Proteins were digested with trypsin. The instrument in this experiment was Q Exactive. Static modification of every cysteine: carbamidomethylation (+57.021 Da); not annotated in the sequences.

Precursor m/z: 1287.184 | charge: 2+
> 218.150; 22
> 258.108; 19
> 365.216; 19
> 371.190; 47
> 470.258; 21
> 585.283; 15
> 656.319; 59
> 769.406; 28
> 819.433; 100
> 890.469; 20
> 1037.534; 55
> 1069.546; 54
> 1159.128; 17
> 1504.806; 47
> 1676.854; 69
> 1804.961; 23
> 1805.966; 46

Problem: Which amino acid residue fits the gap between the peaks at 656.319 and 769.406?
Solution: Gap of 113.087 observed, consistent with residue mass 113.084 for leucine or isoleucine (L/I).

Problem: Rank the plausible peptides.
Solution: AADLVDALKGDGPLTVFAPTNAAFAK
Match confidence: 0.99

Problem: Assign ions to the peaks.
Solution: 218.150 is y(2); 365.216 is y(3); 819.433 is y(8); 890.469 is y(9); 1037.534 is y(10); 1504.806 is y(15); 1676.854 is y(17); 1804.961 is y(18); 258.108 is b(3); 371.190 is b(4); 470.258 is b(5); 585.283 is b(6); 656.319 is b(7); 769.406 is b(8); 1069.546 is b(11); 1805.966 is y(18) iso1

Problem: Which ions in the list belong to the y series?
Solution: y2, y3, y8, y9, y10, y15, y17 and y18.

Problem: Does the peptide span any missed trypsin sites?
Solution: Number missed: 1, directly after K9.

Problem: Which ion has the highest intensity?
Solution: Ion: y(8). m/z: 819.433. Corresponds to the last 8 residues (PTNAAFAK), charge 1+.